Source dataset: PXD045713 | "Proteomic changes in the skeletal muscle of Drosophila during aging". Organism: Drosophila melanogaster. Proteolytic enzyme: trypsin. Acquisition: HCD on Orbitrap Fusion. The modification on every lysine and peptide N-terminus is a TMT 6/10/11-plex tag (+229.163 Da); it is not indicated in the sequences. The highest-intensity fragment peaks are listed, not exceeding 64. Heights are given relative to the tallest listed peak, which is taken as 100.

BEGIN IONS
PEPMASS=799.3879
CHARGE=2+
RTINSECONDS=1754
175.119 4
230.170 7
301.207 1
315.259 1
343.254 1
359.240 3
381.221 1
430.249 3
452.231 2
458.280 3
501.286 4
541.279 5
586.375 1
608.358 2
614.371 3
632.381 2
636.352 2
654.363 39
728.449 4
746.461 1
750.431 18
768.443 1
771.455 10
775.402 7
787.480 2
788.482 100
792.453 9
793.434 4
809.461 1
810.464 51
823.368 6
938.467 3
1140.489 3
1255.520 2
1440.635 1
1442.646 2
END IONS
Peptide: LDTTDYHSSSSR
Posterior probability: 90%
Runners-up: none found
PTMs: only the fixed ones | Intensity explained: 12% | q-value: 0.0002 | Taxon: Drosophila melanogaster | Stretches of unproven order: T3-D5, H7-S11
Peak assignments: 175.119 is y1, 823.368 is y7, 1140.489 is y10, 1255.520 is y11, 343.254 is b1, 458.280 is b2, 775.402 is b5, 938.467 is b6, 315.259 is a1, 230.170 is whole tag